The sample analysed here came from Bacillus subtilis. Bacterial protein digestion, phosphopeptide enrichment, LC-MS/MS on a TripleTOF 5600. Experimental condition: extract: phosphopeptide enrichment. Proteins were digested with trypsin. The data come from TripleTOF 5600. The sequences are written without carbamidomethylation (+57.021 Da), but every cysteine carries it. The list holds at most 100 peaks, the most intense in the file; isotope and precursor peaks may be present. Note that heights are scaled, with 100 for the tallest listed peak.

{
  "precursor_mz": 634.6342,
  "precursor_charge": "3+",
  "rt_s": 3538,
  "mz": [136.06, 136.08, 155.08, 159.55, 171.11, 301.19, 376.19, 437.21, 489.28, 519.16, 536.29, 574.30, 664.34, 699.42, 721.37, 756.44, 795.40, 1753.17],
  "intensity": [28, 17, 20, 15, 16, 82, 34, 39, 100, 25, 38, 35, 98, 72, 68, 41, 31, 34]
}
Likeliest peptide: DALHVQMADEAFCIGPK, 90%
Modifications: only the fixed ones | Molecular formula: C82H128N22O26S2 | Monoisotopic mass: 1900.8812 Da | Precursor mass error: -0.2 ppm | Bonds covered: 6 of 16 | Observed mass: 1900.881 Da | Order taken from the database: D1-H4, M7-A11, C13-I14, G15-K17
Fragment assignments: int GP (155.08), int IG (171.11), y(3) (301.19), b(4) (437.21), b(5) (536.29), y(5) (574.30), b(6) (664.34), y(6) (721.37)
Likely also present: KQELEFELEGPIISNR/3 at m/z 634.67, with y(3) (376.19), y(4) (489.28), y(6) (699.42), y(7) (756.44)